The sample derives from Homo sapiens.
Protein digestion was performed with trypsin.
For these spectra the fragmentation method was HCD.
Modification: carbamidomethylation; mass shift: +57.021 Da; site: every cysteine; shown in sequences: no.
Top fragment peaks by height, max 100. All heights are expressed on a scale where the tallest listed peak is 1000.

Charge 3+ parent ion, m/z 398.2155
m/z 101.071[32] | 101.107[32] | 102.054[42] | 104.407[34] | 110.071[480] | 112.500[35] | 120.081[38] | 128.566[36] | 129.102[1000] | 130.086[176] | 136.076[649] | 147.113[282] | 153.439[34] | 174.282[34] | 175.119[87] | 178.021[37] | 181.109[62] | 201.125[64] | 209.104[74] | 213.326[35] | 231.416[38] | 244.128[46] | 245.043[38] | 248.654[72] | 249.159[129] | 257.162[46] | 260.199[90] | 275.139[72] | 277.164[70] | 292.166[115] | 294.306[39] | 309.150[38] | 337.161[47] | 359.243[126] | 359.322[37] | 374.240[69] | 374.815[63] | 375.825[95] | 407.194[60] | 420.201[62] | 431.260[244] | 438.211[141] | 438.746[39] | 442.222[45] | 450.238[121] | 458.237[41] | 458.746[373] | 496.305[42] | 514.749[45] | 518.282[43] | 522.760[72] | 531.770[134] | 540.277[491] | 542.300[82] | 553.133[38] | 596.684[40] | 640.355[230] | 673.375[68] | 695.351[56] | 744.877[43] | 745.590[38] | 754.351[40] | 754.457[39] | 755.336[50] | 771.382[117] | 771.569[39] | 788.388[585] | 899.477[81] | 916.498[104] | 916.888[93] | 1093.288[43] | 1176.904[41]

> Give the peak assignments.
- y_1, 147.113
- y_2, 260.199
- y_3, 374.240
- y_4, 431.260
- y_7, 788.388
- y_8++, 458.746
- y_9++, 540.277
- y_1-H2O, 129.102
- y_1-NH3, 130.086
- y_5-NH3, 542.300
- y_8-NH3++, 450.238
- y_9-NH3++, 531.770
- b_5-NH3++, 309.150
- a_2, 249.159
- KD internal, 244.128
- YK internal, 292.166
- YKD internal, 407.194
- immonium Q, 101.071
- immonium K, 101.107
- immonium Y, 136.076

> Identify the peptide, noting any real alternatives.
LYKDNQGNLK [99%]

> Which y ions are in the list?
y1, y2, y3, y4, y7, y8 and y9.

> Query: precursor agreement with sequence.
The deviation from the calculated m/z of 398.2155 is -0.1 ppm.

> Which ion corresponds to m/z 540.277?
m/z 540.277 is assigned as y_9++, that is, the last 9 residues (YKDNQGNLK), charge 2+.

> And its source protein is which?
17S U2 SnRNP complex component HTATSF1 (HTATSF1, O43719), residues 172 to 181.